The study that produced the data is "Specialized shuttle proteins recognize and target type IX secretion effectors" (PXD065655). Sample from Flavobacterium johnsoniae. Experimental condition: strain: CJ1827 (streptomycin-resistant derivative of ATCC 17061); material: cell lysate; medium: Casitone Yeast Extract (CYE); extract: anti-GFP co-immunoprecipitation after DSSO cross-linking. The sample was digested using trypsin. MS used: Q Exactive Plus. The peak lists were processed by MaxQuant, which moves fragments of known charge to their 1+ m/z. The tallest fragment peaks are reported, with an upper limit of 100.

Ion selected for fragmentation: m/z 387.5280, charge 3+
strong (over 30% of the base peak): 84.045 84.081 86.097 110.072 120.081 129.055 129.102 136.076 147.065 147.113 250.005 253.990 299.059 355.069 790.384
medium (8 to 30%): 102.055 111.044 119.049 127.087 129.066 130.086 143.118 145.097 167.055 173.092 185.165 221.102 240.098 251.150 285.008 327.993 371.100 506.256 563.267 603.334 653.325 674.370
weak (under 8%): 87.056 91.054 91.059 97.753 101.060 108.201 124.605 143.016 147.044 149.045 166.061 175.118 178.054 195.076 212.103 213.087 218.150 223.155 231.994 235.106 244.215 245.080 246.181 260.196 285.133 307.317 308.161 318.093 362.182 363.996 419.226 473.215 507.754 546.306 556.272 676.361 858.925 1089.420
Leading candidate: EQIHFSSNAK
Probability: 99%
Monoisotopic mass: 1159.5622 Da
Precursor mass error: -0.0 ppm
Intensity explained: 36%
Bonds covered: 6 of 9
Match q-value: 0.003
Species: Flavobacterium johnsoniae
Peaks accounted for:
m/z 147.11: y1
m/z 218.15: y2
m/z 419.23: y4
m/z 506.26: y5
m/z 653.33: y6
m/z 790.38: y7
m/z 129.10: y1-H2O
m/z 130.09: y1-NH3
m/z 507.75: y9-NH3^2
m/z 240.10: b2-H2O
m/z 102.06: a1
m/z 84.05: E-H2O immonium
m/z 84.08: K-NH3 immonium
m/z 86.10: L/I immonium
m/z 87.06: N immonium
m/z 110.07: H immonium
m/z 120.08: F immonium